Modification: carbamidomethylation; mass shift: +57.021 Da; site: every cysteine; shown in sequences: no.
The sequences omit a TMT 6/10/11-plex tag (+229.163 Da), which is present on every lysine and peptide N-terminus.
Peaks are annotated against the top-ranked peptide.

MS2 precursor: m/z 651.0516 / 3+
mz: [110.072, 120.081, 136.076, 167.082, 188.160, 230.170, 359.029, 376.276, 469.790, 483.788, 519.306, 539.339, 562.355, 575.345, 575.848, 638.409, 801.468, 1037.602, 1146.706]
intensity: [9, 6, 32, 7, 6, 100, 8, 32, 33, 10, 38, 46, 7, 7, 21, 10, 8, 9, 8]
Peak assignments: 376.276 = y(1) +K, 539.339 = y(2) +Y, 638.409 = y(3) +V, 801.468 = y(4) +Y, 483.788 = b(4)(2+), 1037.602 = b(5) +A, 519.306 = b(5)(2+), 575.848 = b(6)(2+) +I, 136.076 = Y immonium, 230.170 = cleaved tag
Best hit: KESYAIYVYK 0.99
Mods: only the fixed ones; Chemical formula: C85[13C]12H150N15[15N]3O23; Mass error: -5.4 ppm; Share of listed intensity explained: 77%; Cleavages seen: 6 of 9; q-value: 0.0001; Observed mass: 1950.133 Da; Stretches of unproven order: K1-Y4

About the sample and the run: The sample comes from Danio rerio. Recorded for this sample: material: testis; time: 21 days exposure. Peptides were produced with trypsin as the protease. Measurements were performed with Q Exactive as the instrument.